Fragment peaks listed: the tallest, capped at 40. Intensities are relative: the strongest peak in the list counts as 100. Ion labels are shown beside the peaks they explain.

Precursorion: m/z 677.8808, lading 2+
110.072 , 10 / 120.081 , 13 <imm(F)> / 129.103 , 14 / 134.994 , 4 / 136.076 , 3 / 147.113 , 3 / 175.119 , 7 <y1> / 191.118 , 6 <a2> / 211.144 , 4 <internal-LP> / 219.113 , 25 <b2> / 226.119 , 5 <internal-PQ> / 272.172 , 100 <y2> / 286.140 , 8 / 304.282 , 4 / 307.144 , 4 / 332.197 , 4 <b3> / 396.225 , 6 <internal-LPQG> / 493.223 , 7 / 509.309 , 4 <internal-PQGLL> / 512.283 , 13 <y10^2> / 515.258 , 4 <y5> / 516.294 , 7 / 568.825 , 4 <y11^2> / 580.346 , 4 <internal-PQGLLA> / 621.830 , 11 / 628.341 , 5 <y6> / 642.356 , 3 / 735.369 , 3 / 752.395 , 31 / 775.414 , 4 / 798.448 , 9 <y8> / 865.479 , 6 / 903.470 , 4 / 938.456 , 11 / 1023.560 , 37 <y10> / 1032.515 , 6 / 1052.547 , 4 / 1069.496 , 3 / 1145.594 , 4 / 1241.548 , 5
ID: FALPQGLLAGDPR (prob. 99%)
Modified residues: none | Calculated mass: 1353.7405 Da | Mass error: +4.8 ppm | Protein match: GRB2-associated and regulator of MAPK protein 2 (GAREM2, Q75VX8) | Residues: 324-336 | Protein's organism: Homo sapiens | Order taken from the database: F1-A2, P4-Q5, G6-L7, A9-D11

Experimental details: The biological source of the sample is Homo sapiens. Protein digestion was performed with trypsin. Fragmentation = HCD.